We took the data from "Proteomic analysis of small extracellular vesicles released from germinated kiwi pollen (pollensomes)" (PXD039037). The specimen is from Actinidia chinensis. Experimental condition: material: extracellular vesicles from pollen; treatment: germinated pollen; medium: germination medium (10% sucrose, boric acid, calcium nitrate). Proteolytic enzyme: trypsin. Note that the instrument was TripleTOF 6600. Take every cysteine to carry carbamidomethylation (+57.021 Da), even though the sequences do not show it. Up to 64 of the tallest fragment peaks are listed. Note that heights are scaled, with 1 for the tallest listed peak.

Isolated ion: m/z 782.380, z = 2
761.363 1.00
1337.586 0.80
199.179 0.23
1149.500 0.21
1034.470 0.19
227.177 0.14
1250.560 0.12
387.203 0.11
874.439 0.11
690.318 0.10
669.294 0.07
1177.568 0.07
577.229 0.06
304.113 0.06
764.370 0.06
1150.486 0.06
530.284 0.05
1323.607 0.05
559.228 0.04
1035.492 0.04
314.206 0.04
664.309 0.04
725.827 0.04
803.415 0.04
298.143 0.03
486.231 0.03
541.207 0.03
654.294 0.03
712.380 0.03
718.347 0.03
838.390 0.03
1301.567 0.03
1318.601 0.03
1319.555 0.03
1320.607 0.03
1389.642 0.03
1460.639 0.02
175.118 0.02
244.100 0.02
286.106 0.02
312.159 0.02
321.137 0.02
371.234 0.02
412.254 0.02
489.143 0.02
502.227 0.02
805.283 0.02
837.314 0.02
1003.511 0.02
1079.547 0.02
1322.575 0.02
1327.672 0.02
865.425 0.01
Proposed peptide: IISTDCIPNYPDR
Match confidence: confident
Modifications: only the fixed ones | Chemical formula: C67H106N18O23S | Calculated mass: 1562.7399 Da | Backbone bonds with an ion: 10 of 12 | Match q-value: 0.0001 | Measured neutral mass: 1562.745 Da
Explained peaks: 175.12 y1, 199.18 a2, 227.18 b2, 286.11 internal STD-H2O, 304.11 internal STD, 314.21 b3, 387.20 y3, 530.28 b5, 664.31 y5, 669.29 y11^2, 690.32 b6, 725.83 y12^2, 761.36 y6, 874.44 y7, 1034.47 y8, 1149.50 y9, 1177.57 b10, 1250.56 y10, 1319.56 y11-H2O, 1337.59 y11, 1389.64 b12